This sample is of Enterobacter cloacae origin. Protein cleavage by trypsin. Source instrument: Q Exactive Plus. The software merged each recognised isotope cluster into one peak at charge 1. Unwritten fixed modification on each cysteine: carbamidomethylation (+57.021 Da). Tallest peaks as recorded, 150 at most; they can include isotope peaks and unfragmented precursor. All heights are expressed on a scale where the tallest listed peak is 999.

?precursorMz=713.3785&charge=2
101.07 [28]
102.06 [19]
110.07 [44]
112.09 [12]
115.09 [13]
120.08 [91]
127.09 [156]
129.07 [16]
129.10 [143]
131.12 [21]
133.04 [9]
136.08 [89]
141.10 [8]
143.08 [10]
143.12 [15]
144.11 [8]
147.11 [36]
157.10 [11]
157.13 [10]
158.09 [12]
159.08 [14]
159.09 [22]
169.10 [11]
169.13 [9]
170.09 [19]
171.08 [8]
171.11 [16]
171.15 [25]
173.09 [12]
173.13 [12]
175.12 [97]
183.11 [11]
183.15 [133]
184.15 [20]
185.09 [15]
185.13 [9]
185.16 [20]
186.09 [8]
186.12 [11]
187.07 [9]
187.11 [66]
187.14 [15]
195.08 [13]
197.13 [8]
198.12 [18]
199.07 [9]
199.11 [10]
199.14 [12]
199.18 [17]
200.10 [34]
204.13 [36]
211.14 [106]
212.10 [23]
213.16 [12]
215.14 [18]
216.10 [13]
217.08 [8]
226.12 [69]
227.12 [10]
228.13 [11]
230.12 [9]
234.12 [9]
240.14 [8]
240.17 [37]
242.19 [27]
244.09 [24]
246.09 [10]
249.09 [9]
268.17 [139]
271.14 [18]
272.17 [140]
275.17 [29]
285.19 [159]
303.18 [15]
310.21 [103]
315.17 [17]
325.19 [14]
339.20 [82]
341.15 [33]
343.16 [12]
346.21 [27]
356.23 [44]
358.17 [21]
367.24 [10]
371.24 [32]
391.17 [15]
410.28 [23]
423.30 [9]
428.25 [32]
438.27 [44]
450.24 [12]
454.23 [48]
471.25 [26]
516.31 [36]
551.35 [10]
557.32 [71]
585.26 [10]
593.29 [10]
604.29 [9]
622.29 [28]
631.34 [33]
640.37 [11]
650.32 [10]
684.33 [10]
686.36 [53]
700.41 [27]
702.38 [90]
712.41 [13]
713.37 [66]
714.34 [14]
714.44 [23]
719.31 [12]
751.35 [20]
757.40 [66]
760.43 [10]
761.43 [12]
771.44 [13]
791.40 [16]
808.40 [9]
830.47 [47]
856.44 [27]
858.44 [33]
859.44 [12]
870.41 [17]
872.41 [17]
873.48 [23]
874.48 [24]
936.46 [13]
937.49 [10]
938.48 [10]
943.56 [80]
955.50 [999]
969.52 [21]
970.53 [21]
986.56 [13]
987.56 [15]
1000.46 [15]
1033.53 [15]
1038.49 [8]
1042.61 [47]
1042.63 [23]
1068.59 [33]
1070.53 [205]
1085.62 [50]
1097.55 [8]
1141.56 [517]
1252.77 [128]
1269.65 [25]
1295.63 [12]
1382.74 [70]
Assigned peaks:
102.06: E immonium
112.09: R-NH3 immonium
158.09: y1-NH3
159.08: internal-AD-CO
159.09: W immonium
169.13: internal-VP-CO
171.11: internal-PT-CO
173.09: internal-TA
175.12: y1
187.07: internal-AD
197.13: internal-VP
199.11: internal-PT
268.17: b2-NH3
272.17: y2
285.19: b2
339.20: b3-NH3
356.23: b3
358.17: internal-K[+43.0058]AD
371.24: y3
454.23: b4-NH3
471.25: b4
557.32: y4
684.33: internal-PTAEWV
686.36: y5
757.40: y6
858.44: y7
937.49: y8-H2O
938.48: y8-NH3
955.50: y8
1038.49: b9-NH3
1070.53: y9
1141.56: y10
1295.63: y11-NH3
Top hit: IK[+43.0058]ADPTAEWVPR - 0.85 / [+43.0058]-IKADPTAEWVPR - 0.05
Modifications: carbamylation on K2; Chemical formula: C64H100N18O19; Error: +0.9 ppm; Explained intensity: 47%